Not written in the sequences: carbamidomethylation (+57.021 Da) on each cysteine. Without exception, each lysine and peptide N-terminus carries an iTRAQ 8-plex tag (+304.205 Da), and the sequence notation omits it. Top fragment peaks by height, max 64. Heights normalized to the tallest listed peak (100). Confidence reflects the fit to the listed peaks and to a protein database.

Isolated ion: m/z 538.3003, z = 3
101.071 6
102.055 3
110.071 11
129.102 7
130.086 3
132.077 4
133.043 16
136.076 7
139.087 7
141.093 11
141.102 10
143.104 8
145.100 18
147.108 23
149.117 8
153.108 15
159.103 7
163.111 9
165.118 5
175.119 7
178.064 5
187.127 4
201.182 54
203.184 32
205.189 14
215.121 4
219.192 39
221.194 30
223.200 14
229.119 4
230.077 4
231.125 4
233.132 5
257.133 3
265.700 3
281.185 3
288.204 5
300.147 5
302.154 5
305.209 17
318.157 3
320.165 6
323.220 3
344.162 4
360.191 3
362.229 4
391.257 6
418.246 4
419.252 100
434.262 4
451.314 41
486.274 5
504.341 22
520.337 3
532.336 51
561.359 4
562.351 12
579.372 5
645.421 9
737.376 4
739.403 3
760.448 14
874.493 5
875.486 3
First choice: NILDNCQK 99%
Modifications: only the fixed ones
Molecular formula: C54[13C]14H117N19[15N]2O21S
Mass error: -4.5 ppm
Cleavages seen: 7 of 7
Measured neutral mass: 1611.879 Da
Annotation: 101.071 imm Q; 133.043 imm C(cam); 305.209 tag ion; 391.257 a1; 419.252 b1; 451.314 y1; 504.341 a2; 532.336 b2; 561.359 y2-H2O; 562.351 y2-NH3; 579.372 y2; 645.421 b3; 739.403 y3; 760.448 b4; 874.493 b5

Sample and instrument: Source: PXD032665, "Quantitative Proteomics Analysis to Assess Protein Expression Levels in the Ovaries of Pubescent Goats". Sample origin: Capra hircus. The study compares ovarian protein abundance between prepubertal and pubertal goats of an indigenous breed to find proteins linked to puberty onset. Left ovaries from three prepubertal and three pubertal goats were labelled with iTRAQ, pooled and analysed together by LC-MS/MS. Experimental condition: strain: Anhui white goat; material: ovary; itraq mix: prepubertal and pubertal ovaries. Enzymatic digestion was performed using trypsin. Data acquired on Q Exactive HF.